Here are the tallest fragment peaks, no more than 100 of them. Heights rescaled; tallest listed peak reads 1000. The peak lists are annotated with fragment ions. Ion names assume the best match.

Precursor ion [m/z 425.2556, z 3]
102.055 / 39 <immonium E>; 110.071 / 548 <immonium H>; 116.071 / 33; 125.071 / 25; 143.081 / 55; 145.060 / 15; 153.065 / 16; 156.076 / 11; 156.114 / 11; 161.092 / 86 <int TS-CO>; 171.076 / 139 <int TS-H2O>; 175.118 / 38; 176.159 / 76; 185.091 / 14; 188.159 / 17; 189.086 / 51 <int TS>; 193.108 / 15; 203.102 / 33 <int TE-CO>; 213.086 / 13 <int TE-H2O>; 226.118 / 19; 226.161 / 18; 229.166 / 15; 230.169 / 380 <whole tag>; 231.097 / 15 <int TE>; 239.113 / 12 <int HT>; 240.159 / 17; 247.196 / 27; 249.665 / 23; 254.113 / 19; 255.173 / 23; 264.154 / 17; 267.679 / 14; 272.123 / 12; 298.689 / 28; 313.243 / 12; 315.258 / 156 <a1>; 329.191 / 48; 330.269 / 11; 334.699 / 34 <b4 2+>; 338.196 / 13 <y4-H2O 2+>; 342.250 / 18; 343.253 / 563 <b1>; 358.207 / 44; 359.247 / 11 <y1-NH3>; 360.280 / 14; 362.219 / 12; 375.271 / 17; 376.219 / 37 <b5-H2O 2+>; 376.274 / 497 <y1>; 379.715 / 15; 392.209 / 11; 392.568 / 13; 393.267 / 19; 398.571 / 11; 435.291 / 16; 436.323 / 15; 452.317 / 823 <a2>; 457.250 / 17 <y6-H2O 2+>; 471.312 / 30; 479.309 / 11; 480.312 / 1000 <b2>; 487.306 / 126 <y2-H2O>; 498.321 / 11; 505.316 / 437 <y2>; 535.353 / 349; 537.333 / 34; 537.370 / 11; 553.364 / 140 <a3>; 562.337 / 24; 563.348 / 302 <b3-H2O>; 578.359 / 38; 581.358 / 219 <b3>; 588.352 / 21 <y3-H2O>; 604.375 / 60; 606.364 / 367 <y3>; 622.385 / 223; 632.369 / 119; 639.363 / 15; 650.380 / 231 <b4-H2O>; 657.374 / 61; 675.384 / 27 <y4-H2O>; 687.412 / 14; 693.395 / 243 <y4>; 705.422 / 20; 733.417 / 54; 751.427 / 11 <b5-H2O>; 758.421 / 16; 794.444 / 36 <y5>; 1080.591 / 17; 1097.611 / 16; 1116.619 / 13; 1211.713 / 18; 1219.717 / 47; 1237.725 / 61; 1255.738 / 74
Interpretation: (+229.16)-LHTSTEK(+229.16) (99%)
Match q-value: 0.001; Measured neutral mass: 1272.745 Da; Order taken from the database: none

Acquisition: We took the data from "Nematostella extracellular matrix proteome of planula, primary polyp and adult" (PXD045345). The specimen is from Nematostella vectensis. Sample details: material: decellularized mesoglea (extracellular matrix). Protease used: trypsin. Tandem mass spectra were obtained on Q Exactive.